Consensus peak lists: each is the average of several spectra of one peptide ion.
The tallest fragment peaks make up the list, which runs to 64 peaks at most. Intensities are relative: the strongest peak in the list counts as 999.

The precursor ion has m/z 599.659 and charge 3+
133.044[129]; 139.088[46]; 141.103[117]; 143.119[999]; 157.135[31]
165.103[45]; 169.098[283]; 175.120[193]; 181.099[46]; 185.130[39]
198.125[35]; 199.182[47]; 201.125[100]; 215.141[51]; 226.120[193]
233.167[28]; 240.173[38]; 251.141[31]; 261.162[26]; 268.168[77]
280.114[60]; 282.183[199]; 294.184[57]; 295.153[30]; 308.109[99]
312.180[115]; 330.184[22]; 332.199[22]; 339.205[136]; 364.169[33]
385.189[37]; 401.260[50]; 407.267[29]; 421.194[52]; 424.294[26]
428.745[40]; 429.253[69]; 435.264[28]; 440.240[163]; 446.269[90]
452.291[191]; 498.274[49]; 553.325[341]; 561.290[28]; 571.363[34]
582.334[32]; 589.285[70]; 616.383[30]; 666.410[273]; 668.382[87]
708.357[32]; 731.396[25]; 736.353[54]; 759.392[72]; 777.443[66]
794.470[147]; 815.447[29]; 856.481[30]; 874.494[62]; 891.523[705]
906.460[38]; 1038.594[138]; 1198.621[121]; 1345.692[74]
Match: [+57.0215]-LPALFC[+57.0215]FPQILQHR, 0.99
Mods: carbamidomethylation on the N-terminus and carbamidomethylation on C6; Elemental formula: C84H129N23O19S; Protein match: Biosynthetic arginine decarboxylase (speA, P21170); Protein positions: 86-99; Taxon: Escherichia coli
Marked peaks:
133.044[129] immonium C(cam); 139.088[46] n/a; 141.103[117] internal PA-CO; 143.119[999] a1; 157.135[31] internal AL-CO
165.103[45] n/a; 169.098[283] internal PA; 175.120[193] y1; 181.099[46] n/a; 185.130[39] internal AL
198.125[35] internal PQ-CO; 199.182[47] n/a; 201.125[100] n/a; 215.141[51] n/a; 226.120[193] internal PQ
233.167[28] internal LF-CO; 240.173[38] a2; 251.141[31] n/a; 261.162[26] internal LF; 268.168[77] b2
280.114[60] internal FC[+57.0215]-CO; 282.183[199] internal PAL; 294.184[57] n/a; 295.153[30] y2-NH3; 308.109[99] internal FC[+57.0215]
312.180[115] y2; 330.184[22] n/a; 332.199[22] internal ALF; 339.205[136] b3; 364.169[33] n/a
385.189[37] n/a; 401.260[50] n/a; 407.267[29] n/a; 421.194[52] internal LFC[+57.0215]; 424.294[26] a4
428.745[40] n/a; 429.253[69] internal PALF; 435.264[28] n/a; 440.240[163] y3; 446.269[90] y7++
452.291[191] b4; 498.274[49] n/a; 553.325[341] y4; 561.290[28] n/a; 571.363[34] n/a
582.334[32] n/a; 589.285[70] internal PALFC[+57.0215]; 616.383[30] n/a; 666.410[273] y5; 668.382[87] n/a
708.357[32] n/a; 731.396[25] a6; 736.353[54] internal PALFC[+57.0215]F; 759.392[72] b6; 777.443[66] y6-NH3
794.470[147] y6; 815.447[29] n/a; 856.481[30] n/a; 874.494[62] y7-NH3; 891.523[705] y7
906.460[38] b7; 1038.594[138] y8; 1198.621[121] y9; 1345.692[74] y10

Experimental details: Origin (species): Escherichia coli. The method of fragmentation was HCD.